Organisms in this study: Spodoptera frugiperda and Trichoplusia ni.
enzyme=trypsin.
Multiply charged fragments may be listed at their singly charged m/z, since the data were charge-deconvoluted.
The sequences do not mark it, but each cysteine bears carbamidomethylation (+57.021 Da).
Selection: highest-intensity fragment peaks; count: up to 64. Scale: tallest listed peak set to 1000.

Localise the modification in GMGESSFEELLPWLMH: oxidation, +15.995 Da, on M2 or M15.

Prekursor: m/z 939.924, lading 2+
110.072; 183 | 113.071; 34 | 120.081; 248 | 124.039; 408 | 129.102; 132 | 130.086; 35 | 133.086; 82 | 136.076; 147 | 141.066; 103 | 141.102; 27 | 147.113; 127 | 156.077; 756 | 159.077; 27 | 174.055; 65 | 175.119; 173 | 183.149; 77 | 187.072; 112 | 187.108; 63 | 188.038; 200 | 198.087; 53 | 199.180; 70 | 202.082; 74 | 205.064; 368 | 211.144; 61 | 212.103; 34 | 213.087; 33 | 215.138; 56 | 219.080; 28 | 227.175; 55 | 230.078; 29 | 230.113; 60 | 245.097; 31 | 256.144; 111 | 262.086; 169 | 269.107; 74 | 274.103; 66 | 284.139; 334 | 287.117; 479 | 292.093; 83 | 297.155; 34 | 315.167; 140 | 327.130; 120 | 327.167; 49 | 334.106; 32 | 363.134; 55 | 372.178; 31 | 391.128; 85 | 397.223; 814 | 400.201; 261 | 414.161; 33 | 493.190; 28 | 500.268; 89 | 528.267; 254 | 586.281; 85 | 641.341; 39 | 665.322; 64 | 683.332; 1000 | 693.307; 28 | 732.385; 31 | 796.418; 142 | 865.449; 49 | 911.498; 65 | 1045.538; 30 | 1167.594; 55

It is on M2, making the peptide GM(+15.99)GESSFEELLPWLMH. Take b(2) at 205.064, y(2) at 287.117 and y(5) at 683.332: this evidence fits M2 and not M15.

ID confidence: 99%
Marked peaks: 110.072: Imm-H, 120.081: Imm-F, 141.066: b(2)-CH4SO, 156.077: y(1), 159.077: int(GE-CO), 183.149: int(LP-CO), 187.072: int(GE), 198.087: b(3)-CH4SO, 199.180: int(LL-CO), 205.064: b(2), 211.144: int(LP), 227.175: int(LL), 256.144: int(PW-CO), 262.086: b(3), 269.107: y(2)-H2O, 274.103: int(GES), 284.139: int(PW), 287.117: y(2), 327.130: b(4)-CH4SO, 334.106: int(M(+15.99)GE), 363.134: a(4), 372.178: int(EEL), 391.128: b(4), 397.223: int(LPW), 400.201: y(3), 414.161: b(5)-CH4SO, 493.190: int(SFEE), 528.267: int(PWLM), 586.281: y(4), 683.332: y(5), 796.418: y(6), 1167.594: y(9)